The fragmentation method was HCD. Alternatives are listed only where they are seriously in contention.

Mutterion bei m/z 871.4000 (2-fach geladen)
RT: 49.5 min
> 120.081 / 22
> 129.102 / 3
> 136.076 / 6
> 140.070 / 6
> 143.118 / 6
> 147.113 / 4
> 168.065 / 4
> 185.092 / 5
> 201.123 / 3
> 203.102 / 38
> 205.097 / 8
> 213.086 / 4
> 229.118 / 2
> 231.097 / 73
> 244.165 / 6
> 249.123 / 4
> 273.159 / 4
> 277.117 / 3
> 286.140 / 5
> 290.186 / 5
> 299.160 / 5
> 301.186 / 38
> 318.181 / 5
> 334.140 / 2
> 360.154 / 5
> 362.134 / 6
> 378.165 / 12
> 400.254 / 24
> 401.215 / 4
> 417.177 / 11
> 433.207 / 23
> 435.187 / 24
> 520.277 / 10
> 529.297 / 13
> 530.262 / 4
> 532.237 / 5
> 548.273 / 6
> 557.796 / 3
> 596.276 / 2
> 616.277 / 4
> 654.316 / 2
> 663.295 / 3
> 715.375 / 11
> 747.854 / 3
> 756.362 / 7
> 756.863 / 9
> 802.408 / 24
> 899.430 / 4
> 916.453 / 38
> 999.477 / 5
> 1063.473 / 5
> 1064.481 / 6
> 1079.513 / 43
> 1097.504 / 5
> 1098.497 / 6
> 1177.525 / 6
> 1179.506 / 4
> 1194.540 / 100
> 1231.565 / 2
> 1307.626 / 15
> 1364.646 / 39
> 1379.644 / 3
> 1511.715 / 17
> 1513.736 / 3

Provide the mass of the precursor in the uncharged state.
1740.785 Da = 2 × (m/z − 1.00728).

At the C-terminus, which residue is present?
Lysine (K)

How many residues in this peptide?
A total of 15 residues.

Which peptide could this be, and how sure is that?
TEFGIDYNSWEVGPK (fairly high)

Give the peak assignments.
120.08 imm F
129.10 y(1)-H2O
136.08 imm Y
147.11 y(1)
201.12 internal ID-CO
203.10 a(2)
205.10 internal FG
213.09 b(2)-H2O
229.12 internal ID
231.10 b(2)
244.17 y(2)
249.12 internal EF-CO
277.12 internal EF
286.14 internal GID
301.19 y(3)
318.18 internal FGI
334.14 internal EFG
360.15 b(3)-H2O
378.17 b(3)
400.25 y(4)
417.18 b(4)-H2O
433.21 internal FGID
435.19 b(4)
520.28 a(5)
529.30 y(5)
530.26 b(5)-H2O
548.27 b(5)
654.32 y(11)²⁺
663.30 b(6)
715.38 y(6)
747.85 y(13)-NH3²⁺
756.36 y(13)²⁺
756.86 y(13)²⁺+i
802.41 y(7)
899.43 y(8)-NH3
916.45 y(8)
1079.51 y(9)
1194.54 y(10)
1307.63 y(11)
1364.65 y(12)
1511.72 y(13)

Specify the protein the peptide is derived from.
Protein AAR2 homolog (AAR2, Q9Y312), residues 30 to 44.

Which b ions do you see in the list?
b2, b3, b4, b5 and b6.